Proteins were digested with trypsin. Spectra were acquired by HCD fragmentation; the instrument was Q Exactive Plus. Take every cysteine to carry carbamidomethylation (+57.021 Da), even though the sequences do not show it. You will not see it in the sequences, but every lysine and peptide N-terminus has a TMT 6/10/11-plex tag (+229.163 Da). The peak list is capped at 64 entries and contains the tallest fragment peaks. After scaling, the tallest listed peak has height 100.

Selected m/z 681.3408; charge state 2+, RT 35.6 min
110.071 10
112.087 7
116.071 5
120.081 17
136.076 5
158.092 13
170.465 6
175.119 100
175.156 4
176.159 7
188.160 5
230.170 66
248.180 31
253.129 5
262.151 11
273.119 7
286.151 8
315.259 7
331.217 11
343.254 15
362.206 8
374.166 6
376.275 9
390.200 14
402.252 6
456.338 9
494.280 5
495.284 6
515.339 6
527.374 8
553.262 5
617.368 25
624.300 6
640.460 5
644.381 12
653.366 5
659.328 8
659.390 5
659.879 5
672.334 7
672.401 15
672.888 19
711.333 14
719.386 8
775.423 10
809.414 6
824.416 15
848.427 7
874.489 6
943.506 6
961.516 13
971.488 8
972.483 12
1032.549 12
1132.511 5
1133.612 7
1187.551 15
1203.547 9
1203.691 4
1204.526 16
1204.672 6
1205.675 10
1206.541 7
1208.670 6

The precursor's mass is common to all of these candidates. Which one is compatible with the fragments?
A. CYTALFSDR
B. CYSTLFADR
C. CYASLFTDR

C, peptide CYASLFTDR.

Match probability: 99%
Assignments: Imm-R-NH3 = 112.087 | Imm-F = 120.081 | Imm-Y = 136.076 | y1-NH3 = 158.092 | y1 = 175.119 | tag ion = 230.170 | y2-NH3 = 273.119 | a1 = 362.206 | y3-NH3 = 374.166 | b1 = 390.200 | b2 = 553.262 | b3 = 624.300 | precursor-H2O^2 = 672.334 | b4 = 711.333 | y7 = 809.414 | b5 = 824.416 | b6 = 971.488 | y8 = 972.483 | b8 = 1187.551
Another precursor seems to contribute: TALEMVSVGAR, charge 2, m/z 681.89; its peaks: b2 = 402.252 | b3 = 515.339 | b4 = 644.381 | y7 = 719.386 | b5 = 775.423 | y8 = 848.427 | b6 = 874.489 | b7 = 961.516 | y10 = 1032.549